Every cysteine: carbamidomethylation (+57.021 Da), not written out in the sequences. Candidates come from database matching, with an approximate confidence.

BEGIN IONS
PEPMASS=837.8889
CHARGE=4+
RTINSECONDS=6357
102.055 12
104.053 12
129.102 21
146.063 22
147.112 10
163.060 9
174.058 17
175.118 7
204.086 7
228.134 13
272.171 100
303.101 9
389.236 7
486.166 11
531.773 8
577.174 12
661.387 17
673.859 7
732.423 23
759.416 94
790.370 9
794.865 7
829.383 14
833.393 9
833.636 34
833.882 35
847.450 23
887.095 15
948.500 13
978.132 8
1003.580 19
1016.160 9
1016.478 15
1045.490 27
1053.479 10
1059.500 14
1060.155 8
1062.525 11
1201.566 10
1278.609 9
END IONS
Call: [Acetyl]-MENCLGESRHEVEKSEISENTDASGKIEK
Match probability: 90%
Next best: -
Mods: acetylation on the N-terminus
Elemental formula: C135H222N40O55S2
Calculated mass: 3347.5246 Da
Mass error: +0.6 ppm
Share of listed intensity explained: 45%
Neutral mass: 3347.526 Da
Peak assignments:
102.055 → Imm-E
104.053 → Imm-M
129.102 → y1-H2O
146.063 → a1
147.112 → y1
174.058 → b1
303.101 → b2
389.236 → y3
531.773 → y10++
577.174 → b4
661.387 → y6
732.423 → y7
833.393 → p-H2O++++
833.636 → p-NH3++++
833.882 → p-NH3++++ 13C
847.450 → y8
887.095 → y24+++
948.500 → y9
978.132 → y26+++
1016.160 → y27+++
1278.609 → y12

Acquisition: Organism of origin: Homo sapiens. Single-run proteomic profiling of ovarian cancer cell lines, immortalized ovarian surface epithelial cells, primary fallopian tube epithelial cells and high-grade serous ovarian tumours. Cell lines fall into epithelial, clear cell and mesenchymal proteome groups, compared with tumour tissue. Recorded for this sample: material: cell line; strain: OVCA433. Enzymatic digestion was performed using trypsin. MS2 fragmentation method: HCD.